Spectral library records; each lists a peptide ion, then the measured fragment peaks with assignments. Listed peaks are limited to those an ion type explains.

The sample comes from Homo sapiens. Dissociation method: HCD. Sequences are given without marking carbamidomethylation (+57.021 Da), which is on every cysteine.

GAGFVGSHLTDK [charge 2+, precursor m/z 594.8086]
110.072   20% Imm-H
120.081   50% Imm-F
129.066   10% b2
129.103   25% y1-18
130.087   14% y1-17
147.113   19% y1
177.103   21% int(GF-28)
186.088   19% b3
205.097   9% int(GF)
282.120   11% int(GSH)
305.161   48% a4
333.157   19% b4
363.187   13% y3
428.730   12% y8^2
476.274   9% y4
530.777   18% y10^2
613.333   12% y5
700.367   12% y6
739.376   10% y7-18
757.385   100% y7
856.453   68% y8
1060.546   13% y10
Estimated confidence: secure

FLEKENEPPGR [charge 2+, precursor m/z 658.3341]
120.081   17% Imm-F
175.119   8% y1
233.165   44% a2
240.134   20% int(EK-18)
258.145   4% int(EK)
261.159   29% b2
329.192   5% y3
390.202   10% b3
409.220   3% y4-17
426.245   100% y4
463.736   18% y8^2
518.297   3% b4
519.253   18% y9-18^2
528.260   28% y9^2
537.275   3% y5-18
555.289   8% y5
584.800   20% y10^2
647.338   9% b5
649.328   9% parent-18^2
649.818   19% parent-17^2
669.329   30% y6
798.375   51% y7
890.420   25% b7
926.467   26% y8
1055.508   34% y9
Estimated confidence: secure

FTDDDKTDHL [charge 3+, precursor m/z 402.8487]
110.071   7% Imm-H
120.081   100% Imm-F
189.087   4% int(TD-28)
217.082   8% int(TD)
221.128   10% a2
269.161   5% y2
364.682   7% y6^2
422.194   7% y7^2
479.709   12% y8^2
485.236   6% y4
521.229   5% y9-18^2
530.232   23% y9^2
843.382   5% y7
Estimated confidence: secure

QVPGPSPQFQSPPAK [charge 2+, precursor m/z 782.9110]
101.072   2% a1
129.103   4% y1-18
147.113   6% y1
155.082   4% int(PG)
157.098   2% int(PS-28)
185.093   2% int(PS)
200.140   23% a2
201.124   3% y2-17
210.124   5% b2-18
218.151   2% y2
228.135   8% b2
315.203   3% y3
339.167   7% int(PGPS)
412.256   13% y4
499.287   4% y5
500.267   9% y9^2
592.310   8% y11^2
620.819   5% y12^2
660.342   4% y13-18^2
669.347   100% y13^2
773.910   4% parent-18^2
774.417   6% y7
999.528   14% y9
1240.630   4% y12
1337.687   20% y13
Estimated confidence: secure

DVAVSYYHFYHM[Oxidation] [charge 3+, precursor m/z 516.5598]
110.072   17% Imm-H
120.081   5% Imm-F
136.076   21% Imm-Y
143.118   27% int(VA-28)
166.053   9% y1
171.113   13% int(VA)
187.108   100% a2
215.103   24% b2
258.145   5% a3
286.140   6% b3
303.113   8% y2
448.201   5% int(YHF)
466.174   4% y3
550.234   6% y8-64^2
582.234   11% y8^2
613.243   6% y4
750.301   8% y5
913.365   5% y6
1099.467   4% y8-64
1163.464   6% y8
Estimated confidence: secure